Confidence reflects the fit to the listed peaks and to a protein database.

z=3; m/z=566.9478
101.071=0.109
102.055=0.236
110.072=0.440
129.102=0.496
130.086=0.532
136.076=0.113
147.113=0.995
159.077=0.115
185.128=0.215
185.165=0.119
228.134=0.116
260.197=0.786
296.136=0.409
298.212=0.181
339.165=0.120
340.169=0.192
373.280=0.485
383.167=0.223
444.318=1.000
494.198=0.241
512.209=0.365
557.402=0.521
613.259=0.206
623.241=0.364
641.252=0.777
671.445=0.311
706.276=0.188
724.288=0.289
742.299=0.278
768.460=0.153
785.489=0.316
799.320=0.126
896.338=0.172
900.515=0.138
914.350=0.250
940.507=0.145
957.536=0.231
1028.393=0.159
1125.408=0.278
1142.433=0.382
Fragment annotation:
- 102.055: Imm-E
- 110.072: Imm-H
- 129.102: y1-H2O
- 130.086: y1-NH3
- 147.113: y1
- 159.077: b2
- 185.128: internal LA
- 228.134: internal NL
- 260.197: y2
- 296.136: b3
- 298.212: internal LAL
- 373.280: y3
- 383.167: b4
- 444.318: y4
- 494.198: b5-H2O
- 512.209: b5
- 557.402: y5
- 613.259: a6
- 623.241: b6-H2O
- 641.252: b6
- 671.445: y6
- 724.288: b7-H2O
- 742.299: b7
- 768.460: y7-NH3
- 785.489: y7
- 799.320: b8
- 896.338: b9-H2O
- 900.515: y8
- 914.350: b9
- 940.507: y9-NH3
- 957.536: y9
- 1028.393: b10
- 1125.408: b11-NH3
- 1142.433: b11
Best candidate: TGHSEETGDNNLALLK
Reliability: very high, 99%
Molecular formula: C70H115N21O28; Monoisotopic mass: 1697.8220 Da; Error: -0.3 ppm; Matched intensity: 93%; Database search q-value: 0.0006; Protein's organism: Xenopus laevis; Precursor neutral mass: 1697.822 Da; Specificity: one end was not made by the enzyme; Residues whose order the peaks leave open: T1-G2

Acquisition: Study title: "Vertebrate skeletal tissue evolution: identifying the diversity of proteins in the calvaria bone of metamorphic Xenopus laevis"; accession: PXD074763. Sample origin: Xenopus laevis. Conditions of this sample: material: calvaria bone (frontoparietal); time: stage NF60 (metamorphic tadpole). Digest: trypsin. Which instrument? Q Exactive HF-X. Fragments with a clear isotope pattern were recalculated as singly charged ions.